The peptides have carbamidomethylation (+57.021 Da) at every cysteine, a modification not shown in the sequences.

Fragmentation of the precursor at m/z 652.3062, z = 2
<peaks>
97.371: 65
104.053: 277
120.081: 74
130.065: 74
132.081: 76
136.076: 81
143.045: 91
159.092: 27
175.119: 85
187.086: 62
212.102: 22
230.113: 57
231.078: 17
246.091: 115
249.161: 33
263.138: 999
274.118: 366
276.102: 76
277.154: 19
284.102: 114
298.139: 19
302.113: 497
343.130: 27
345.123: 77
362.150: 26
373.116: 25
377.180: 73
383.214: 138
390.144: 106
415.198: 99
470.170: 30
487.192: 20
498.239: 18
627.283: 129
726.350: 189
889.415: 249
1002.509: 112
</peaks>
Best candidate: DWLYVEDHAR
Conf.: near certain
Modifications: none
Formula: C59H82N16O18
Mass error: -1.1 ppm
Matched intensity: 69%
Bonds covered: 7 of 9
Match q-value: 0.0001
Measured neutral mass: 1302.598 Da
Residues the ladder does not order: D1-W2, H8-A9
Marked peaks:
<peaks>
97.371: 65 = unknown
104.053: 277 = unknown
120.081: 74 = unknown
130.065: 74 = unknown
132.081: 76 = unknown
136.076: 81 = immonium Y
143.045: 91 = unknown
159.092: 27 = immonium W
175.119: 85 = y1+
187.086: 62 = unknown
212.102: 22 = unknown
230.113: 57 = unknown
231.078: 17 = unknown
246.091: 115 = unknown
249.161: 33 = int(LY-CO)
263.138: 999 = int(YV)
274.118: 366 = a2+
276.102: 76 = unknown
277.154: 19 = int(LY)
284.102: 114 = b2-H2O+
298.139: 19 = unknown
302.113: 497 = b2+
343.130: 27 = unknown
345.123: 77 = unknown
362.150: 26 = unknown
373.116: 25 = unknown
377.180: 73 = unknown
383.214: 138 = y3+
390.144: 106 = unknown
415.198: 99 = b3+
470.170: 30 = unknown
487.192: 20 = unknown
498.239: 18 = y4+
627.283: 129 = y5+
726.350: 189 = y6+
889.415: 249 = y7+
1002.509: 112 = y8+
</peaks>

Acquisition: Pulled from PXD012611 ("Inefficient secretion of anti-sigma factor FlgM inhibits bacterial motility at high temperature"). Derived from Escherichia coli. The study compares the proteome and transcriptome of Escherichia coli grown at 37°C and at febrile 42°C to explain why motility drops at high temperature. Proteomes were measured by data-independent acquisition, with a project-specific spectral library built from a pooled peptide sample split into high-pH fractions. Conditions of this sample: run type: fraction series; material: cells; pool: peptides of all growth temperatures (37°C and 42°C); extract: high pH reversed-phase peptide fraction. Digestion: trypsin. MS/MS acquired on Q Exactive.